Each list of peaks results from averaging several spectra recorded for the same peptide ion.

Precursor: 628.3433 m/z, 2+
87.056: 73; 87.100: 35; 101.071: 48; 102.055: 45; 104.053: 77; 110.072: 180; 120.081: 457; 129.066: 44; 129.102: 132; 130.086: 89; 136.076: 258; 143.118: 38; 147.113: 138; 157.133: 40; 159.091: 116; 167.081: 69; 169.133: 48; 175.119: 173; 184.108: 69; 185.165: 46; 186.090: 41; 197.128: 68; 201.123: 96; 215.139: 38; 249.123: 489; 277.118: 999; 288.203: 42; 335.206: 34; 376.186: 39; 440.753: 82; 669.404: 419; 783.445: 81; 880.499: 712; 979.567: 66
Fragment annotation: 175.12 is y1+; 288.20 is y2+; 669.40 is y6+; 335.21 is y6++; 783.45 is y7+; 880.50 is y8+; 440.75 is y8++; 979.57 is y9+; 277.12 is b2+; 376.19 is b3+; 249.12 is a2+; 169.13 is internal VP-CO; 197.13 is internal VP; 87.06 is imm. N; 102.06 is imm. E; 120.08 is imm. F
Match: FEVPNPNGLLR (secure)
Protein match: Macrolide export protein MacA (macA, P75830)
Protein's organism: Escherichia coli
Order taken from the database: F1-E2, P6-L9

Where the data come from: The material is from Escherichia coli. Precursor fragmentation: HCD.